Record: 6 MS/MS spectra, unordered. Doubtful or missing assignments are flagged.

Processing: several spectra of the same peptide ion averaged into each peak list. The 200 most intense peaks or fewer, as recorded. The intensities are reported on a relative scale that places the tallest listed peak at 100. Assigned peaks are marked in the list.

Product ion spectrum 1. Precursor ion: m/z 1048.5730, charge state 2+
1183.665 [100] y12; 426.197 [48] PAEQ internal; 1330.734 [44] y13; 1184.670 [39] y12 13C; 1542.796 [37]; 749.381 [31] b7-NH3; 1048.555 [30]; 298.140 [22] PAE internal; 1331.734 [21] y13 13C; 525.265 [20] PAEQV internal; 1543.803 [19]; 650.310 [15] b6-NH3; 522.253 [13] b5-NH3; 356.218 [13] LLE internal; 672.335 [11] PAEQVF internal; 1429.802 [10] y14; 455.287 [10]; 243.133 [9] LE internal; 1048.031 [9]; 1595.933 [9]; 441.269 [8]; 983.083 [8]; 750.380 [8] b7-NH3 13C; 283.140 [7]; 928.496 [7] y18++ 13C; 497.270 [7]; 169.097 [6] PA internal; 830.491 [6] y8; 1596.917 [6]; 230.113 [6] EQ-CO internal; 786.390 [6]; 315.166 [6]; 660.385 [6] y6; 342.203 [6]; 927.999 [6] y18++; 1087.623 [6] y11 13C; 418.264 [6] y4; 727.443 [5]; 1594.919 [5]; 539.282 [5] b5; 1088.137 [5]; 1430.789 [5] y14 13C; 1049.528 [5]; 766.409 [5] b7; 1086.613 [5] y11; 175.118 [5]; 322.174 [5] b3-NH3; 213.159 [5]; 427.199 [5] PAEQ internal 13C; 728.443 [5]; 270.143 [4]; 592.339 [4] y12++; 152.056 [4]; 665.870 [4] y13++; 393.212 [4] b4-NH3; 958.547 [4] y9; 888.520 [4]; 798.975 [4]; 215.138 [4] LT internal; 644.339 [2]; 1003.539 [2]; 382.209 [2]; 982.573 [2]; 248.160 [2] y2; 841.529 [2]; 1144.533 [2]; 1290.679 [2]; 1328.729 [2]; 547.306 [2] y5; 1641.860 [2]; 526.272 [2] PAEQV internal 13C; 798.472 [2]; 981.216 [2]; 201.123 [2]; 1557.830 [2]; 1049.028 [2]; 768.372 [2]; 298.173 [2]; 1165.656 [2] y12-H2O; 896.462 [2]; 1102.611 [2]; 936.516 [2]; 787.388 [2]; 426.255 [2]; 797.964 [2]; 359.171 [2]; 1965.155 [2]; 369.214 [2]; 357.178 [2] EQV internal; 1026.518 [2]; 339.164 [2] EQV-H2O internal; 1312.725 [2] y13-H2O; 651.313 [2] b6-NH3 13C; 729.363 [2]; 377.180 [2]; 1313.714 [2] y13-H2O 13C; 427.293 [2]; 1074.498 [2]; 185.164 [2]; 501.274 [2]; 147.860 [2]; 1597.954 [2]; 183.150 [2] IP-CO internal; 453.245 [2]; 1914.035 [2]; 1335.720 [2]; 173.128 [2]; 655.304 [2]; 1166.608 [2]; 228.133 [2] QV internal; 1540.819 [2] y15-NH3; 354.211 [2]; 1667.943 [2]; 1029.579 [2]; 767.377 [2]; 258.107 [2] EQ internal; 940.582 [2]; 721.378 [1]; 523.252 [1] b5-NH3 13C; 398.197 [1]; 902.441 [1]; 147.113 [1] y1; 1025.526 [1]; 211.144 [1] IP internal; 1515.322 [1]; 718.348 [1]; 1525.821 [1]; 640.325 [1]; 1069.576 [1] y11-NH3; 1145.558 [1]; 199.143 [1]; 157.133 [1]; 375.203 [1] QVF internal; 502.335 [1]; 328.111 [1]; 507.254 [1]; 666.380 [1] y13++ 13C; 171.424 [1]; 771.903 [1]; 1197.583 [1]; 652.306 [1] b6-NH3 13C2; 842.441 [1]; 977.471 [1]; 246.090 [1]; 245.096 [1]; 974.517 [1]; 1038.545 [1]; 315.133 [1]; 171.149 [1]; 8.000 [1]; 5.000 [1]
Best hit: QIPAEQVFPGAQGLLEGLTK
Match probability: 0.50
Lower-ranked matches: QIPAQ[+0.9840]QVFPGAQGLLEGLTK (0.30); Q[+0.9840]IPAQQVFPGAQGLLEGLTK (0.10)

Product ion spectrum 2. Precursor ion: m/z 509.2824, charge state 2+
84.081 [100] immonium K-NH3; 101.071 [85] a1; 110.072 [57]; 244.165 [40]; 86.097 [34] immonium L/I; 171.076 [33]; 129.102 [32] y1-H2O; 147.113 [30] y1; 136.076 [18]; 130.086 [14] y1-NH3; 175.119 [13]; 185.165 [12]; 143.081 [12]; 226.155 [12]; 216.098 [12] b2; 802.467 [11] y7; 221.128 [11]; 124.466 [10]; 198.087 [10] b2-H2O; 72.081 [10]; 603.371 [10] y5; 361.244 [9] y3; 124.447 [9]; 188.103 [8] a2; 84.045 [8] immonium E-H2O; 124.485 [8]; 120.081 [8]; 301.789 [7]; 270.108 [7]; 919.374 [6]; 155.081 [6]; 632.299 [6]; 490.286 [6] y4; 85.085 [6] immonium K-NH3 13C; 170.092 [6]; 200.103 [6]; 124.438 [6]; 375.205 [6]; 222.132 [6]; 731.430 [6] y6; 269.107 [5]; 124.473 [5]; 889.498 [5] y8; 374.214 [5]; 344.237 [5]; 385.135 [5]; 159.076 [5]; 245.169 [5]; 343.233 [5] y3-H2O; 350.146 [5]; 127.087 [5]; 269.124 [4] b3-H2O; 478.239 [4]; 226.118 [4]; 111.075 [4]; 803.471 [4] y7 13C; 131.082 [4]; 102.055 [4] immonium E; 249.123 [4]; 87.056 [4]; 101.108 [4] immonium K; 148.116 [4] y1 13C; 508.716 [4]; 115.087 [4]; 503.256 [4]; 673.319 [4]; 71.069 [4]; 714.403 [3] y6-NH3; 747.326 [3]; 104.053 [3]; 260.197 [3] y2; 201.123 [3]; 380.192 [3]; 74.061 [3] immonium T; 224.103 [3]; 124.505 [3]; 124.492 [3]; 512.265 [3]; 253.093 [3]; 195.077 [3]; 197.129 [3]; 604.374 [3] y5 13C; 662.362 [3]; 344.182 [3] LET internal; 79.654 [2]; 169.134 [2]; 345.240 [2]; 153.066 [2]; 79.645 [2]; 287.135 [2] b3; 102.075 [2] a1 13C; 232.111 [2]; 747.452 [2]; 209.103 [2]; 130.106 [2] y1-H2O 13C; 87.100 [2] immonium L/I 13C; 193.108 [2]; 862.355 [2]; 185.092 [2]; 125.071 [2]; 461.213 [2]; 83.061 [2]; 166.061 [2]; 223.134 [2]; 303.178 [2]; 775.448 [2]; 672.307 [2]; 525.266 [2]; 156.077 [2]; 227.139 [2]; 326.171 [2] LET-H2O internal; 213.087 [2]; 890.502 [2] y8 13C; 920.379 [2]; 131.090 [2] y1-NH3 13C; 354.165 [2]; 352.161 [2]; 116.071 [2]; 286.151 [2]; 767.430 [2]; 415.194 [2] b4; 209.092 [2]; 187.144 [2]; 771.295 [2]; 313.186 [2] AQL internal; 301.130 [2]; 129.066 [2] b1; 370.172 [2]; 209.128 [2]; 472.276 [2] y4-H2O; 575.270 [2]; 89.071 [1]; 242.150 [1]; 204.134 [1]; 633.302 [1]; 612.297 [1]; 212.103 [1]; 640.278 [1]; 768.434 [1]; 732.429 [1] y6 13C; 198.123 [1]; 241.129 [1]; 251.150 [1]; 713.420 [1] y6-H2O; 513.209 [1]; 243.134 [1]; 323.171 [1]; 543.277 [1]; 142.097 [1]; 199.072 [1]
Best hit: [+57.0215]-ASAQLETIK
Match probability: 0.99
Lower-ranked matches: none
PTMs: carbamidomethylation on the N-terminus; Formula: C43H76N12O16; Calculated mass: 1016.5502 Da; Share of listed intensity explained: 46%; From protein: Phosphoenolpyruvate-protein phosphotransferase (ptsI, P08839)

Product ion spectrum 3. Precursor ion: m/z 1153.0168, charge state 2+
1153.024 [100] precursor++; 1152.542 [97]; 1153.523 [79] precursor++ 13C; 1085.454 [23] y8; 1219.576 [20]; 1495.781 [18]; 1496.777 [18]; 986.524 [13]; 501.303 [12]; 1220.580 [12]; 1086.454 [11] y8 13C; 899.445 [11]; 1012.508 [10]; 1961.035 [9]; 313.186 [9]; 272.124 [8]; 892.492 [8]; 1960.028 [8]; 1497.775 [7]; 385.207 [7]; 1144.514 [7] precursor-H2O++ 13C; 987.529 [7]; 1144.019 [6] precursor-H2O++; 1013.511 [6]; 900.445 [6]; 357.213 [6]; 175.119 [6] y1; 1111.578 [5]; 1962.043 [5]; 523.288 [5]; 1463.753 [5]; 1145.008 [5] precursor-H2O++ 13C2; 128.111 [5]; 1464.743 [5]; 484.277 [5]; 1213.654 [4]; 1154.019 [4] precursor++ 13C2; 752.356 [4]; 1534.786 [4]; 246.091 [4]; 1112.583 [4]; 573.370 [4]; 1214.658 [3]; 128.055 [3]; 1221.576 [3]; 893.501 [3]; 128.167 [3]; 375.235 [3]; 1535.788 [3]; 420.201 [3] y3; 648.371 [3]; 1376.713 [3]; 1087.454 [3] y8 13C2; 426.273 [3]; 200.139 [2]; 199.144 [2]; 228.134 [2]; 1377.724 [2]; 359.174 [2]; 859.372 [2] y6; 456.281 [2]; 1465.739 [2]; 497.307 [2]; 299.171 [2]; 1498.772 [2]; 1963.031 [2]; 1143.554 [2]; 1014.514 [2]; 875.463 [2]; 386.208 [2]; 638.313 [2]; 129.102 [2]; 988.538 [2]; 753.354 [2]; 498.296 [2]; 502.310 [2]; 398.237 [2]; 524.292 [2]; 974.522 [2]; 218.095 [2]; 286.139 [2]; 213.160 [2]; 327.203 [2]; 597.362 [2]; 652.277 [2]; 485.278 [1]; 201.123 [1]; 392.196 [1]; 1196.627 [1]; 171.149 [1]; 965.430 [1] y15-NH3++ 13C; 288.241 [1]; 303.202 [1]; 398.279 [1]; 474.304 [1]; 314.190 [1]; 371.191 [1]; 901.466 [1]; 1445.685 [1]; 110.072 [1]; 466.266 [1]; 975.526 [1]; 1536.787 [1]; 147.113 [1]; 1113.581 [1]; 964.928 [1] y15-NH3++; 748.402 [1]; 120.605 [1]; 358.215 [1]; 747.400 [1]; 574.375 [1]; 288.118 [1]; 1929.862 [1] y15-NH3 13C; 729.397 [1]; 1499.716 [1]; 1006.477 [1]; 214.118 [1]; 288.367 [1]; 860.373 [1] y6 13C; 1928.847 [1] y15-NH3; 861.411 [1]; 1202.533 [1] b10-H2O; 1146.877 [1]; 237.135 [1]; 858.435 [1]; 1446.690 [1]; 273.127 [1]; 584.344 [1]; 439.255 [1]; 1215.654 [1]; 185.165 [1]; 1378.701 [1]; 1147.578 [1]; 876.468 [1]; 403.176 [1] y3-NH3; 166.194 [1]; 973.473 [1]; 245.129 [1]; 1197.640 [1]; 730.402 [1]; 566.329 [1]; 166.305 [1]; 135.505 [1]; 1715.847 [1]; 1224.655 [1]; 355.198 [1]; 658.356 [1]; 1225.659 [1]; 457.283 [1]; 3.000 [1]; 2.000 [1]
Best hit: N[+0.9840]MLPSLYREDPEFYENMR
Match probability: 0.70
Lower-ranked matches: NMLPSLYR[+0.9840]EDPEFYENMR (0.15); something else (0.15)
Positional isomers that this scan does not fully resolve.
From protein: Inducible lysine decarboxylase (cadA, P0A9H3)

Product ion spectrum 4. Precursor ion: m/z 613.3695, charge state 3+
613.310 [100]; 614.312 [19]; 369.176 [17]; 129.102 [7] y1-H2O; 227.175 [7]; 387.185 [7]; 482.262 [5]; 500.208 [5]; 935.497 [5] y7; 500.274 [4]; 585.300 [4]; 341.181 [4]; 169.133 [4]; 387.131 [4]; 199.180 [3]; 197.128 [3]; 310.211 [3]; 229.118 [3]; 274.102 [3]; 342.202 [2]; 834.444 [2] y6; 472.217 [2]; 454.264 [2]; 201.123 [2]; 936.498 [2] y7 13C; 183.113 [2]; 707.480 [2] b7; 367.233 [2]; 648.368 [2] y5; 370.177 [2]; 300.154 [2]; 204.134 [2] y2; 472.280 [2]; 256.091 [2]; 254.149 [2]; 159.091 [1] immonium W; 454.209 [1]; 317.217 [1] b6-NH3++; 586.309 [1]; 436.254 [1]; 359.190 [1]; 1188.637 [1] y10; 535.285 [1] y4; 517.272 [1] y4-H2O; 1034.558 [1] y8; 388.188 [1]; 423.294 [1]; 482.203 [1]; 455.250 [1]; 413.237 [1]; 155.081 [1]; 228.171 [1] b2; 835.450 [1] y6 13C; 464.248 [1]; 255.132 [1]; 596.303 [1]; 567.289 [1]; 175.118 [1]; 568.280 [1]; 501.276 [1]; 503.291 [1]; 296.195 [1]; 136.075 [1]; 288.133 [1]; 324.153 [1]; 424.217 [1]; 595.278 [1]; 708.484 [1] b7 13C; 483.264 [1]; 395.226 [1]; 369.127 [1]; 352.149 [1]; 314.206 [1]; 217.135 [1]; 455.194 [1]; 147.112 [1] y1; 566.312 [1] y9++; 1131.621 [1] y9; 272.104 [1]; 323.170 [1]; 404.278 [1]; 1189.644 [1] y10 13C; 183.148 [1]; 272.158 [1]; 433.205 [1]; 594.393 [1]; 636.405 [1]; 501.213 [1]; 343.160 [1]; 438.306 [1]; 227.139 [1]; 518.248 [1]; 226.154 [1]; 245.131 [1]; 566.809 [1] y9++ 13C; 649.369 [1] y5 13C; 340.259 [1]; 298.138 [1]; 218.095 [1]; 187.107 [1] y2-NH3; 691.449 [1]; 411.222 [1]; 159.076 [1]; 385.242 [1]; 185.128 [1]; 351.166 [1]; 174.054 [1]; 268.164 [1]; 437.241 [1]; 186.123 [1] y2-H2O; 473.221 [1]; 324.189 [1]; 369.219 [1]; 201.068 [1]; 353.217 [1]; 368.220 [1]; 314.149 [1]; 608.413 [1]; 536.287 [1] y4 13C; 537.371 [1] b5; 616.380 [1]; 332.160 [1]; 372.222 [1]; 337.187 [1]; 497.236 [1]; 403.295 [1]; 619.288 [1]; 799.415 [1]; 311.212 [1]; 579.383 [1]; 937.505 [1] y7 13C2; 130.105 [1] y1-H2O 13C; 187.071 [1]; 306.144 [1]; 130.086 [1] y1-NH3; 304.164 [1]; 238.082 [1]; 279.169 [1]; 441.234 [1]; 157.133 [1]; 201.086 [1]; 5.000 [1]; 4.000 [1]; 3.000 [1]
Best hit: VKPVLLGPVTWLWL[+31.9898]GK
Match probability: 0.90
Lower-ranked matches: none
PTMs: dioxidation on L14; Formula: C91H144N20O20; Calculated mass: 1837.0866 Da; Share of listed intensity explained: 12%; From protein: 5-methyltetrahydropteroyltriglutamate--homocysteine methyltransferase (metE, P25665)

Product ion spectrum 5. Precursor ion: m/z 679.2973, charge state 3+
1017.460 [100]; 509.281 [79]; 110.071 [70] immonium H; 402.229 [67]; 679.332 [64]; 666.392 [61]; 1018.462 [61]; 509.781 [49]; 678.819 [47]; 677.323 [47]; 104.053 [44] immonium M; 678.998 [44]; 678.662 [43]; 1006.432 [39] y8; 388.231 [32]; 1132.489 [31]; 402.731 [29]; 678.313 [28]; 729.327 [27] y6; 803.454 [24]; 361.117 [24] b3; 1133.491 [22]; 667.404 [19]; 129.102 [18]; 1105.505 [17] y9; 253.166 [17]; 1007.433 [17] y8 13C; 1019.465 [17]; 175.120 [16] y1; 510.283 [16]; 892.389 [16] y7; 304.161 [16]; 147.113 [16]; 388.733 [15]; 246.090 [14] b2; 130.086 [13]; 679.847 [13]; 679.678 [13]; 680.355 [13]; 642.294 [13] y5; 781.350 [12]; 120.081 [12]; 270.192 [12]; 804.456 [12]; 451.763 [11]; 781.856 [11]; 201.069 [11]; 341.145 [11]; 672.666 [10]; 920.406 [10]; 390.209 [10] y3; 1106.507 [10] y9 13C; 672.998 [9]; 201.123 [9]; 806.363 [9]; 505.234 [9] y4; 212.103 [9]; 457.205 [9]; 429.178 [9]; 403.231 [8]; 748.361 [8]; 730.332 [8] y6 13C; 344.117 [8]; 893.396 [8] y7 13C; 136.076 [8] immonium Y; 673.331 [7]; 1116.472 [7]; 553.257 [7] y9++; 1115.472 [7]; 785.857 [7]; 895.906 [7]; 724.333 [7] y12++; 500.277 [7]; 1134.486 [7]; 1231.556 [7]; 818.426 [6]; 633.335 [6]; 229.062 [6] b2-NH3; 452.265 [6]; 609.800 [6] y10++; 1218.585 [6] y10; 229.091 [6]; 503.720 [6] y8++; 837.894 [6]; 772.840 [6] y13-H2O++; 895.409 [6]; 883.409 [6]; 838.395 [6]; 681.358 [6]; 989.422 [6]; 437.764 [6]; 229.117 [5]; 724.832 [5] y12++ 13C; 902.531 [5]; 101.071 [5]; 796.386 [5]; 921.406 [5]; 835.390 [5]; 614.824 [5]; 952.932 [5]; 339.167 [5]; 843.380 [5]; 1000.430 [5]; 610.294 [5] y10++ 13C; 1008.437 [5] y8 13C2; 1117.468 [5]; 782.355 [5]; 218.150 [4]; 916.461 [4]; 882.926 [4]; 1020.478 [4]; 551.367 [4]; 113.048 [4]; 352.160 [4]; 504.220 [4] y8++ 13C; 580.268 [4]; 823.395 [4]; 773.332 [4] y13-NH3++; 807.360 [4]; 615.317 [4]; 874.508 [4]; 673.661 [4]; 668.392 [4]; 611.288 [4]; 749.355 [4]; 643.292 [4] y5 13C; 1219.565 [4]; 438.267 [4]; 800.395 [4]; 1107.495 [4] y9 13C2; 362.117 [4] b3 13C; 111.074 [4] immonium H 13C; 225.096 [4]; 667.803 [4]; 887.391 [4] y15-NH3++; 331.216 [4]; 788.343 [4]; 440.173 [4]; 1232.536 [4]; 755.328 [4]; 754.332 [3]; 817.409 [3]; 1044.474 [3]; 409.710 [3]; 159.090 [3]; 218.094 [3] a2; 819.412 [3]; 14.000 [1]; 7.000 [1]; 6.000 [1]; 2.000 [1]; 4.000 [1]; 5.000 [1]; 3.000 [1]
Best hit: MNDLN[+0.9840]NDLVNYSHDNTR
Match probability: 0.60
Lower-ranked matches: MN[+0.9840]DLNNDLVNYSHDNTR (0.35); MNDLNN[+0.9840]DLVNYSHDNTR (0.05)
Positional isomers that this scan does not fully resolve.

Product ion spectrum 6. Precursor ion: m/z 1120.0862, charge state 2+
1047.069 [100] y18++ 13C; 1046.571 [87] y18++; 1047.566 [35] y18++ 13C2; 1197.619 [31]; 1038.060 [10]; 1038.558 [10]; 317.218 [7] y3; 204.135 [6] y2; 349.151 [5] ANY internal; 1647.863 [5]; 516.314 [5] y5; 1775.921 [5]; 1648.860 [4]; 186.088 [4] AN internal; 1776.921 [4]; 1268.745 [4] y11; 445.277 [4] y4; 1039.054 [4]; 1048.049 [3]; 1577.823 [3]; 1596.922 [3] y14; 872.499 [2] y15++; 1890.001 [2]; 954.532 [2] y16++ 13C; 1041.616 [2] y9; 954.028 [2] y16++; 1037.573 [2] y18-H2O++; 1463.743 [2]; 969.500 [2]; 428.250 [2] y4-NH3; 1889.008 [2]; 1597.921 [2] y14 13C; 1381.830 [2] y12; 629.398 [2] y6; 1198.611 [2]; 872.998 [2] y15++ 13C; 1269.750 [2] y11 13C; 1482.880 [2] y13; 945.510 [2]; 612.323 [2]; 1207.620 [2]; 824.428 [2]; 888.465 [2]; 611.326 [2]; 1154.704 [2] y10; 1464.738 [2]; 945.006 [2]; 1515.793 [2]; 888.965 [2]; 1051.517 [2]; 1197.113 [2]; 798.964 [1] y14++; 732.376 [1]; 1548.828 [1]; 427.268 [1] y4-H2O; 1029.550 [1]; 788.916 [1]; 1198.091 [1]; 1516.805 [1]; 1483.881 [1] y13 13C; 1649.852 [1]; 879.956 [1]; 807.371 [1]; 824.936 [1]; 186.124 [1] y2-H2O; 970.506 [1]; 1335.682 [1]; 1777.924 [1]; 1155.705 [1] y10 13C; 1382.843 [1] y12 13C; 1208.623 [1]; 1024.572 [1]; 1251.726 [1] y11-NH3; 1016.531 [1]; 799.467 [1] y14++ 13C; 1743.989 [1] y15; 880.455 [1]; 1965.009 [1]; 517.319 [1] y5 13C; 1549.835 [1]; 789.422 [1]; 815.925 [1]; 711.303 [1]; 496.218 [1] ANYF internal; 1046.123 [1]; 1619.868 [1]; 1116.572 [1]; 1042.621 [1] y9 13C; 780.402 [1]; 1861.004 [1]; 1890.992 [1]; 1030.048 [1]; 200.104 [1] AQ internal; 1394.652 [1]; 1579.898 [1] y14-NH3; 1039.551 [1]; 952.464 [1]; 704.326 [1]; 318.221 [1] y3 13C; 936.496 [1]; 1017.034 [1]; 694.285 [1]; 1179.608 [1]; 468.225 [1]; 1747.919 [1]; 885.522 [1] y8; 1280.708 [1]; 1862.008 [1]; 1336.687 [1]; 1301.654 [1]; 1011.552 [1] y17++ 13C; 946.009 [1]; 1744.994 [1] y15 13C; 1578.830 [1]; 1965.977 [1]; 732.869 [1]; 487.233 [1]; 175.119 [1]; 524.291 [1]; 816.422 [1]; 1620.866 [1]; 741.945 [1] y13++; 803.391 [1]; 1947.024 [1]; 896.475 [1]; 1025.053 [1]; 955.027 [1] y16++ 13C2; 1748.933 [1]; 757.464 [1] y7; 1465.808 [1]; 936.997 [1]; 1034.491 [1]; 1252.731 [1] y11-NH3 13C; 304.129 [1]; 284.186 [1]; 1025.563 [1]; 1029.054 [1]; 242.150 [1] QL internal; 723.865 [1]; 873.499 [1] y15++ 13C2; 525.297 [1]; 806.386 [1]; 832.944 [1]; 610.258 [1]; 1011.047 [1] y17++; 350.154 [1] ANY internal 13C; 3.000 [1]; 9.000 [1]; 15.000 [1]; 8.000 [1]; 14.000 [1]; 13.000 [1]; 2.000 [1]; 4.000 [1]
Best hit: M[+15.9949]ANYFNTLNLRQQLAQLGK
Match probability: 0.99
Lower-ranked matches: none
PTMs: oxidation on M1; Formula: C98H159N29O29S; Calculated mass: 2238.1579 Da; Share of listed intensity explained: 64%; From protein: Ketol-acid reductoisomerase (NADP(+)) (ilvC, P05793)

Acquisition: Source species: Escherichia coli. The experiment used HCD for fragmentation.